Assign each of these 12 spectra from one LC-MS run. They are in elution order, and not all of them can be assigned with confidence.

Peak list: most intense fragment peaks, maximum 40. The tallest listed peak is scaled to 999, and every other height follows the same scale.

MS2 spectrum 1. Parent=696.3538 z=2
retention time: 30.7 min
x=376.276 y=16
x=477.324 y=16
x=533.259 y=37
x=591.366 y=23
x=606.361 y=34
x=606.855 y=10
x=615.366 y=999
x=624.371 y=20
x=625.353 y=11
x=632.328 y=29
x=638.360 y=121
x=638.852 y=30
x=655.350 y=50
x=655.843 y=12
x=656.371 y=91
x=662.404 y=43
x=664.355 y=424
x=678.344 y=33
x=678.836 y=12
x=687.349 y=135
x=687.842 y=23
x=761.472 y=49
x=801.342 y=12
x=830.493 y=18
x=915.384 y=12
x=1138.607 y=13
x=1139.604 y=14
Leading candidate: [TMT6plex]-SM[Oxidation]S[Phospho]VANTK[TMT6plex] - 65%; or [TMT6plex]-S[Phospho]M[Oxidation]SVANTK[TMT6plex] - 35%
Localization is not certain.
Interpreted peaks (first sequence):
precursor-CH4SO²⁺: 664.355
precursor-H2O²⁺: 687.349
y5: 761.472
y4: 662.404
b3-H3PO4: 533.259
b4-H3PO4: 632.328
precursor-NH3²⁺: 687.842
y3: 591.366
y6-H3PO4: 830.493
y1: 376.276
y2: 477.324
b6: 915.384
b5: 801.342

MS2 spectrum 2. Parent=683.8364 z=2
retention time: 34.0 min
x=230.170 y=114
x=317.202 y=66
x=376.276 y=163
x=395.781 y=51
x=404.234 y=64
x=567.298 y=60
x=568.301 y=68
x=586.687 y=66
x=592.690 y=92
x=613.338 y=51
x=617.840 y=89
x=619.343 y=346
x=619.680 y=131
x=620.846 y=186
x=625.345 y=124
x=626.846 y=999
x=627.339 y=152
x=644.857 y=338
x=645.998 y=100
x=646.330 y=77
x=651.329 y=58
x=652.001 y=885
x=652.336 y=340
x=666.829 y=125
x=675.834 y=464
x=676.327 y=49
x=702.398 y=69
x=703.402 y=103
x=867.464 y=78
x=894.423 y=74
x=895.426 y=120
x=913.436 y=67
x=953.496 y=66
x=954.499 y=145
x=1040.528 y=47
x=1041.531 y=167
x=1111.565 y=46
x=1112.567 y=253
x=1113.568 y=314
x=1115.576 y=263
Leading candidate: [TMT6plex]-SSYS[Phospho]QEK[TMT6plex] - 90%
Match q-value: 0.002
Interpreted peaks:
y1: 376.276
tag ion: 230.170
y4-H3PO4: 702.398
b1: 317.202
b2: 404.234
b3: 567.298

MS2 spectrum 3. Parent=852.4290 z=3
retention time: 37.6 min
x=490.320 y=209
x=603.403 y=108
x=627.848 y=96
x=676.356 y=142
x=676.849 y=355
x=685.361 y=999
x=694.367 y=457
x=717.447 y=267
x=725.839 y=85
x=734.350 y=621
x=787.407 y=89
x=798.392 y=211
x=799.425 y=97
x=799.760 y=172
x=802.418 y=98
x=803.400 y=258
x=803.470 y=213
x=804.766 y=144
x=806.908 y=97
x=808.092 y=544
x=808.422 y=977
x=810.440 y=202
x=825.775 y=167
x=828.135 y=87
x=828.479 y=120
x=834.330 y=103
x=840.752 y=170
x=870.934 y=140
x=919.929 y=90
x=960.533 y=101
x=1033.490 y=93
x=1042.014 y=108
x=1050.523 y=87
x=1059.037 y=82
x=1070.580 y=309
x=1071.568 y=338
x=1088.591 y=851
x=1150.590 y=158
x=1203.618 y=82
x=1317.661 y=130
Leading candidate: [TMT6plex]-RRSNSNT[Phospho]INDQNENINK[TMT6plex] - 40%; or [TMT6plex]-RRSNS[Phospho]NTINDQNENINK[TMT6plex] - 30%; or [TMT6plex]-RRS[Phospho]NSNTINDQNENINK[TMT6plex] - 15%
Localization is not certain.
Interpreted peaks (first sequence):
b10-H3PO4²⁺: 685.361
y7: 1088.591
b10²⁺: 734.350
y7-NH3: 1071.568
y7-H2O: 1070.580
y4: 717.447
y2: 490.320
b13-H3PO4²⁺: 870.934
y9: 1317.661
y5-H2O: 828.479
y3: 603.403
y6: 960.533
b9-H3PO4²⁺: 627.848
b15²⁺: 1033.490
b13²⁺: 919.929
b10-NH3²⁺: 725.839
y8: 1203.618

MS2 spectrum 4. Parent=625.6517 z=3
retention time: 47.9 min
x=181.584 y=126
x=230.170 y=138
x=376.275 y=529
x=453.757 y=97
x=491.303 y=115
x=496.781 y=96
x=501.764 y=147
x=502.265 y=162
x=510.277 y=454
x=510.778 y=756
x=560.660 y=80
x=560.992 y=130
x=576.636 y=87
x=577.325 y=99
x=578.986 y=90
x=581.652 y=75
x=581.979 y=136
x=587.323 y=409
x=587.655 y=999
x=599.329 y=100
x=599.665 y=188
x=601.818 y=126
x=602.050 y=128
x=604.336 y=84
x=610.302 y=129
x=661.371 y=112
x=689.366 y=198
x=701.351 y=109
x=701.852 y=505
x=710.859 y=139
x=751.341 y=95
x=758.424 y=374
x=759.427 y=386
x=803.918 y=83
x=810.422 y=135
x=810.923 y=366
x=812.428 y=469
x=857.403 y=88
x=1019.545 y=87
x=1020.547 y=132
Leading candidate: [TMT6plex]-ERLYNNPS[Phospho]TDK[TMT6plex] - 60%; or [TMT6plex]-ERLYNNPST[Phospho]DK[TMT6plex] - 25%
Localization is not certain.
Interpreted peaks (first sequence):
y1: 376.275
b6²⁺: 510.277
y5-H3PO4: 758.424
b6-NH3²⁺ M+1: 502.265
b6-NH3²⁺: 501.764
tag ion: 230.170
y2: 491.303
y4-H3PO4: 661.371
b10-H3PO4²⁺: 701.351
b6: 1019.545

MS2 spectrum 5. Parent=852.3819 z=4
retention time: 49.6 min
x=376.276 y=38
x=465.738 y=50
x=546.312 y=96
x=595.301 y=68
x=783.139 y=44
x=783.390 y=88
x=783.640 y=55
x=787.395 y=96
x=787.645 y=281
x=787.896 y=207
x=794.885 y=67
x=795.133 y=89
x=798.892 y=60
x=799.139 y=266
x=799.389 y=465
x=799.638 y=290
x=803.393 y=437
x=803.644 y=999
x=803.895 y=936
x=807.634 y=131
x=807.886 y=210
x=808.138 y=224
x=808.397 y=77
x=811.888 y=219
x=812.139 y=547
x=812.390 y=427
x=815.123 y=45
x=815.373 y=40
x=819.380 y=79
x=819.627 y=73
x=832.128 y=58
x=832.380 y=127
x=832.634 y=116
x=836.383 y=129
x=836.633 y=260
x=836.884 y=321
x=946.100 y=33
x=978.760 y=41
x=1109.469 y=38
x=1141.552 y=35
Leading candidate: [TMT6plex]-DM[Oxidation]VRNS[Phospho]YNNNNNNNIDVNRYNS[Phospho]K[TMT6plex] - 60%
Interpreted peaks:
precursor-CH4SO⁴⁺ M+2: 836.884
precursor-CH4SO⁴⁺ M+1: 836.633
precursor-CH4SO⁴⁺: 836.383
b12-H3PO4²⁺: 832.380
y7-H3PO4²⁺: 546.312
y7²⁺: 595.301
b6-H3PO4²⁺: 465.738
y1: 376.276
b16²⁺: 1109.469

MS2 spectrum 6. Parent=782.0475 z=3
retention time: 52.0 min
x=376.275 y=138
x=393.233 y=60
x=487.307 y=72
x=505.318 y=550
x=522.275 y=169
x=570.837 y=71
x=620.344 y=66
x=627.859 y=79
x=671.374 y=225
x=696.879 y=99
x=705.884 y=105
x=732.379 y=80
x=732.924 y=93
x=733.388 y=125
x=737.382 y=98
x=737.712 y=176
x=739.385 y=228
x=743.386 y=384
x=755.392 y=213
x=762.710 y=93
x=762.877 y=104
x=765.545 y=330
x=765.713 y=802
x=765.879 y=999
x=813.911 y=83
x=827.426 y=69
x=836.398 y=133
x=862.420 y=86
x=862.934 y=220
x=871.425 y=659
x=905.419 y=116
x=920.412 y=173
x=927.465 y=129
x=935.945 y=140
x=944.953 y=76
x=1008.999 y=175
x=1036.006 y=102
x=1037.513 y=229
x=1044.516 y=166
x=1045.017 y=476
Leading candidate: [TMT6plex]-YEANES[Phospho]SNK[TMT6plex]YDEK[TMT6plex] - 90%; or [TMT6plex]-YEANESS[Phospho]NK[TMT6plex]YDEK[TMT6plex] - 10%
Localization is not certain.
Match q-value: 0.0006
Interpreted peaks (first sequence):
b11-H3PO4²⁺: 871.425
y2: 505.318
y7²⁺: 671.374
b11²⁺: 920.412
b2: 522.275
b12-H3PO4²⁺: 935.945
y1: 376.275
b5: 836.398
y12-H3PO4²⁺: 927.465
b6-H3PO4: 905.419
y8-H3PO4²⁺: 705.884
b10-H3PO4²⁺: 813.911
b9-H3PO4²⁺: 732.379
y6²⁺: 627.859
y2-H2O: 487.307
y5²⁺: 570.837
y10-H3PO4²⁺: 827.426
y3: 620.344
b1: 393.233

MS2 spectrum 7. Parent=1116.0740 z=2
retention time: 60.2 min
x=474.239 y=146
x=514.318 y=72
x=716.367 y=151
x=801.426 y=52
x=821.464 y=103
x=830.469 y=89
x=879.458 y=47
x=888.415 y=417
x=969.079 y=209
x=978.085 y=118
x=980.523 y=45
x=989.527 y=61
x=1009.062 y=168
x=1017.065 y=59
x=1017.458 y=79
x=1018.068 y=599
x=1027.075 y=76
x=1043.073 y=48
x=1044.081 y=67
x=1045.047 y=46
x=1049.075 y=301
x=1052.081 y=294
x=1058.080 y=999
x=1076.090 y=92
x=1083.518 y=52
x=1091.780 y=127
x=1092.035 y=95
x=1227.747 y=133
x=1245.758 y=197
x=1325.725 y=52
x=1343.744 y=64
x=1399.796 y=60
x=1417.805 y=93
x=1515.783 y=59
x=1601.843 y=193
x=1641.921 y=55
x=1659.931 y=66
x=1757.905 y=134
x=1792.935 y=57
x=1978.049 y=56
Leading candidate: [TMT6plex]-EDIEGDENLK[TMT6plex]S[Phospho]SK[TMT6plex] - 45%; or [TMT6plex]-EDIEGDENLK[TMT6plex]SS[Phospho]K[TMT6plex] - 45%
Localization is not certain.
Interpreted peaks (first sequence):
b6: 888.415
y7-H3PO4: 1245.758
b10: 1601.843
b4: 716.367
b2: 474.239
y11: 1757.905
y9-H3PO4: 1417.805
y11-H3PO4²⁺: 830.469
b7: 1017.458
y11-H3PO4: 1659.931
y7: 1343.744
y9: 1515.783
y7-H2O: 1325.725
b10²⁺: 801.426
y11²⁺: 879.458

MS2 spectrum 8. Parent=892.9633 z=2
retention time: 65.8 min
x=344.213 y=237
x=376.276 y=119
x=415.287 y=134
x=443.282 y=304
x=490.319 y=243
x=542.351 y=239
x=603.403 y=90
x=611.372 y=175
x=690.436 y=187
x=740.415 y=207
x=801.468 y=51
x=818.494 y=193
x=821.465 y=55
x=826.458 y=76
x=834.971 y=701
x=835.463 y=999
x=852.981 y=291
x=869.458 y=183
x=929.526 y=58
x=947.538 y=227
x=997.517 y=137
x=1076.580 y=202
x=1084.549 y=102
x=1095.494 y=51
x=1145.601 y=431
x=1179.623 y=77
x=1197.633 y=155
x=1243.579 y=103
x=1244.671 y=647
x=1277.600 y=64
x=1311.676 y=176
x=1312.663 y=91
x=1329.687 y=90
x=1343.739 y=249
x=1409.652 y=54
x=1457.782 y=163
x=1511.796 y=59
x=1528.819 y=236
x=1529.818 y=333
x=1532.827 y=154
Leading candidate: [TMT6plex]-NVVS[Phospho]EEQSINK[TMT6plex] - 99%
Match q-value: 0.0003
Interpreted peaks:
y9-H3PO4: 1244.671
y8-H3PO4: 1145.601
b2: 443.282
y10-H3PO4: 1343.739
y2: 490.319
b3: 542.351
b1: 344.213
y6: 947.538
b5-H3PO4: 740.415
y7: 1076.580
y5: 818.494
y4: 690.436
b6-H3PO4: 869.458
b10-H3PO4: 1311.676
b4-H3PO4: 611.372
b9-H3PO4: 1197.633
b7-H3PO4: 997.517
a2: 415.287
y1: 376.276
y8: 1243.579
b8-H3PO4: 1084.549
y3: 603.403
b9-H2O: 1277.600
y6-H2O: 929.526
b10: 1409.652
y5-NH3: 801.468
b7: 1095.494

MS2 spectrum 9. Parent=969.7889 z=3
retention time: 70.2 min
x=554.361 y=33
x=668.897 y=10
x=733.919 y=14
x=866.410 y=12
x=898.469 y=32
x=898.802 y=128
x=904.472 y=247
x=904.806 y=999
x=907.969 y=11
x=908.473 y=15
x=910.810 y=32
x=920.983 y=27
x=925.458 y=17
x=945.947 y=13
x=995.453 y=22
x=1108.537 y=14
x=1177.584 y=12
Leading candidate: [TMT6plex]-ESEQYEIS[Phospho]S[Phospho]ENDTVSSK[TMT6plex]K[TMT6plex] - 70%
Interpreted peaks:
y6²⁺: 554.361
b6: 995.453
y12-H3PO4²⁺ M+1: 908.473
b7: 1108.537
b5: 866.410
y12-H3PO4²⁺: 907.969
y8²⁺: 668.897

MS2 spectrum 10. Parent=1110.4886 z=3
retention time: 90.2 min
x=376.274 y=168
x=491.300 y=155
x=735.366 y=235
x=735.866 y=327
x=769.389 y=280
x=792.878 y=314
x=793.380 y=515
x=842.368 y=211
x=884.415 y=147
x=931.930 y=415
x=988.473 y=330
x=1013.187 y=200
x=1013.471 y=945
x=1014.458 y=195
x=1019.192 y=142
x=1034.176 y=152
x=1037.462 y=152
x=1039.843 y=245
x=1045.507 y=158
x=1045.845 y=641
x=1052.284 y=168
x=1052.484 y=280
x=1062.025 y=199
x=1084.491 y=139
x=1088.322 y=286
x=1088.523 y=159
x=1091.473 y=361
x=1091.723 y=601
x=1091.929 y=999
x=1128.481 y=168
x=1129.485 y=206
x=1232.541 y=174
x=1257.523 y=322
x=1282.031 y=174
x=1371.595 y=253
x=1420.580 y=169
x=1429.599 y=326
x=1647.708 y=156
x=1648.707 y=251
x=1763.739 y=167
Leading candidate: [TMT6plex]-EK[TMT6plex]YS[Phospho]EYNDDYNIEDEDYDDK[TMT6plex] - 90%
Interpreted peaks:
b9-H3PO4²⁺ M+1: 793.380
b8-H3PO4²⁺ M+1: 735.866
y8: 1257.523
b9-H3PO4²⁺: 792.878
b13-H3PO4²⁺: 1052.484
y4: 769.389
y11 M+1: 1648.707
b8-H3PO4²⁺: 735.366
y7 M+1: 1129.485
y7: 1128.481
y1: 376.274
y11: 1647.708
y2: 491.300
y5: 884.415

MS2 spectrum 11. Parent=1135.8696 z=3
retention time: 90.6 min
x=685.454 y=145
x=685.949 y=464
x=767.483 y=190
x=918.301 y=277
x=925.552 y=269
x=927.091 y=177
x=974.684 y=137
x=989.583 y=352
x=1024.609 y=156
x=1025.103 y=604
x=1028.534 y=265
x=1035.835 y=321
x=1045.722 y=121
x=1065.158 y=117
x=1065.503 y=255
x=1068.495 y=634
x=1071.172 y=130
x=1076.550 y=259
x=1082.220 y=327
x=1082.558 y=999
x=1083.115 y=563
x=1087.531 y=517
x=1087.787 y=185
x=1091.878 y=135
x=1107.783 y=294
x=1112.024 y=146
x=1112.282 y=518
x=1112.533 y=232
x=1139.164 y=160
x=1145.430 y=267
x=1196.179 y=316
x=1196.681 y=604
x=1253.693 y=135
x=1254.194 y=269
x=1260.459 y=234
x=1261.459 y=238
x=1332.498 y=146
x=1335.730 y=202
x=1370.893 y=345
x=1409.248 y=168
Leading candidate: [Acetyl]-S[Phospho]DHEM[Oxidation]YDNIDAGASQTYPVQAGAIK[TMT6plex]K[TMT6plex] - 55%
Interpreted peaks:
b8-H2O: 1112.282
b7-H3PO4: 918.301
b9-H3PO4: 1145.430
b10-H3PO4 M+1: 1261.459
b10-H3PO4: 1260.459
y16²⁺: 1024.609
y9²⁺: 685.454
y5: 974.684
y6: 1045.722

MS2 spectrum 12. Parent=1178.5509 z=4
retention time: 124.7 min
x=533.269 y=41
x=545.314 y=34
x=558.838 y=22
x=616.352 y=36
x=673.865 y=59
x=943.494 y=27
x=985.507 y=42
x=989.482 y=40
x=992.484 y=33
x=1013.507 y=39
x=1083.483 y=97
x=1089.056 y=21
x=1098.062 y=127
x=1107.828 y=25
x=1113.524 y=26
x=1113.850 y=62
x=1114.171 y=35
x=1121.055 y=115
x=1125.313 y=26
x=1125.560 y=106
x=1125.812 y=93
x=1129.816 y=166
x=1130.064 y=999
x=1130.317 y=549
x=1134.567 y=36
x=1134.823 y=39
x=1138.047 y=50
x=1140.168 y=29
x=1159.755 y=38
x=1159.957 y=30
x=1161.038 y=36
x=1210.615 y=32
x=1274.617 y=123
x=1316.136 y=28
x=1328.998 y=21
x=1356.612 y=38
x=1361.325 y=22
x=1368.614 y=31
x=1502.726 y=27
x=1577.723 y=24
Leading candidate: [TMT6plex]-VTDVK[TMT6plex]DDDS[Phospho]LLEDQYSFGNK[TMT6plex]PIVYEEES[Phospho]DAGETR - 50%; or [TMT6plex]-VTDVK[TMT6plex]DDDS[Phospho]LLEDQYS[Phospho]FGNK[TMT6plex]PIVYEEESDAGETR - 5%
Localization is not certain.
Interpreted peaks (first sequence):
b8²⁺: 673.865
b15²⁺: 1138.047
y5: 533.269
y30³⁺: 1356.612
b7²⁺: 616.352
b3: 545.314
b13²⁺: 992.484
b13-H3PO4²⁺: 943.494
b6²⁺: 558.838
b15-H3PO4²⁺: 1089.056

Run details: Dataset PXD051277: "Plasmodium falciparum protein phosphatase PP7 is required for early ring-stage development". Sampled organism(s): Plasmodium falciparum 3D7. Saponin-lysed schizont pellets, urea lysis, LysC/trypsin digestion, TMT10plex labelling and pooling, SMOAC (TiO2 then Fe-NTA) phosphopeptide enrichment, basic reversed-phase fractionation; Orbitrap Eclipse with HCD MS2 or SPS-MS3 acquisition. The sample: strain: 3D7 DiCre PP7-HA:loxP; material: schizonts (saponin-lysed parasite pellet); medium: RPMI 1640 with Albumax II in human erythrocytes; extract: SMOAC phosphopeptide enrichment, basic reversed-phase fractionation; tmt channels: vehicle (DMSO) vs rapamycin-induced PP7 disruption, 5 each; fraction: fraction 4. Protease: trypsin. Data were collected with CID fragmentation on Orbitrap Eclipse.